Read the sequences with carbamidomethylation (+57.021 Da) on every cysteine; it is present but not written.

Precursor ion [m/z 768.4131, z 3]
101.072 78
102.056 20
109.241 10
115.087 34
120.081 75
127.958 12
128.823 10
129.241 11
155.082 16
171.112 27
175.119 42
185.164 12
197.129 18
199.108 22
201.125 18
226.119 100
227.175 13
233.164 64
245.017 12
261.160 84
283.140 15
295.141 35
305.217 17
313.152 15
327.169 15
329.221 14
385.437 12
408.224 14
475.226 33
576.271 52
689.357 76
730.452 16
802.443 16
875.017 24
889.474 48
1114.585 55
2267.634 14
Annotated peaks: 175.119 y1 +R; 475.226 y4 +GNE; 576.271 y5 +T; 689.357 y6 +I; 802.443 y7 +I; 889.474 y8 +S; 1114.585 y10 +PQ; 261.160 b2 +FL; 233.164 a2; 171.112 internal-TP-CO; 199.108 internal-TP; 201.125 internal-SI; 226.119 internal-PQ; 227.175 internal-LI; 295.141 internal-PQS-H2O; 313.152 internal-PQS; 327.169 internal-TPQ; 101.072 imm(Q); 102.056 imm(E); 120.081 imm(F)
Possible sequences: {"FLIVSNLATETPQSIITGNER": "probable, 90%"}
Precursor mass error: +0.3 ppm | Matched intensity: 77% | From protein: Glycine--tRNA ligase beta subunit (glyS, Q0KEA0) | Residues: 314-334 | Organism: Cupriavidus necator | Neutral mass: 2302.217 Da

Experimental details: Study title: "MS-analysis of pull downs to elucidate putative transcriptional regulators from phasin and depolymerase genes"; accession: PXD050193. Taxon: Cupriavidus necator H16. Digestion of the proteins employed trypsin. Spectrometer: Q Exactive HF. Where isotope peaks gave a fragment's charge, it was converted to its singly charged m/z.